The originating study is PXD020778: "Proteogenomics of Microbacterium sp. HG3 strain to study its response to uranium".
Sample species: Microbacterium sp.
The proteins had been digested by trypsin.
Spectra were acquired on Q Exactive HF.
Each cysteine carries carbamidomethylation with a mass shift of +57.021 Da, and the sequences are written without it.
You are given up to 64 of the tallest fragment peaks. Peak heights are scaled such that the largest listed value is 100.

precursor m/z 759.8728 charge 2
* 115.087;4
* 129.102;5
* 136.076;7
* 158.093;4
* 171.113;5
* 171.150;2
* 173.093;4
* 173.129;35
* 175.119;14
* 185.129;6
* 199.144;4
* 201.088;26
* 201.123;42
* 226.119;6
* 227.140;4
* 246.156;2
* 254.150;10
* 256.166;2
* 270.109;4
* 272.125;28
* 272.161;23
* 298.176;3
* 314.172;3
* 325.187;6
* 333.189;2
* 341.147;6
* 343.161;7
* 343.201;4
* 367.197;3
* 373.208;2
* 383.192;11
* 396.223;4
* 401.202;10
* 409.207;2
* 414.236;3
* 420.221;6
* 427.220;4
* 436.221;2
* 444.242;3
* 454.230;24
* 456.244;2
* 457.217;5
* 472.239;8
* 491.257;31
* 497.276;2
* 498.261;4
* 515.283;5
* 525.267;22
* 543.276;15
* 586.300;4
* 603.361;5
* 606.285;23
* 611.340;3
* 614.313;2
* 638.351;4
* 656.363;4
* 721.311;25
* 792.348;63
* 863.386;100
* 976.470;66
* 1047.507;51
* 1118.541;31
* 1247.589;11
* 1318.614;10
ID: SLAEAALAADDASSAR - confident, 99%
Modifications: none
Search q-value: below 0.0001
Neutral mass: 1517.731 Da
Peak assignments: y9 863.39, y10 976.47, y8 792.35, y11 1047.51, b2 201.12, a2 173.13, y12 1118.54, y5 491.26, internal-AEA 272.13, internal-AE 201.09, y7 721.31, b5-H2O 454.23, b3 272.16, y6 606.29, b6-H2O 525.27, b6 543.28, y1 175.12, b4-H2O 383.19, y13 1247.59, b3-H2O 254.15, y14 1318.61, b4 401.20, b5 472.24, internal-AEAA 343.16, y4 420.22, internal-LA 185.13, a6 515.28, b7 656.36, y1-NH3 158.09, internal-AE-CO 173.09, b7-H2O 638.35, internal-LAE 314.17, a5 444.24, y2 246.16, y3 333.19, a4 373.21, internal-AAL 256.17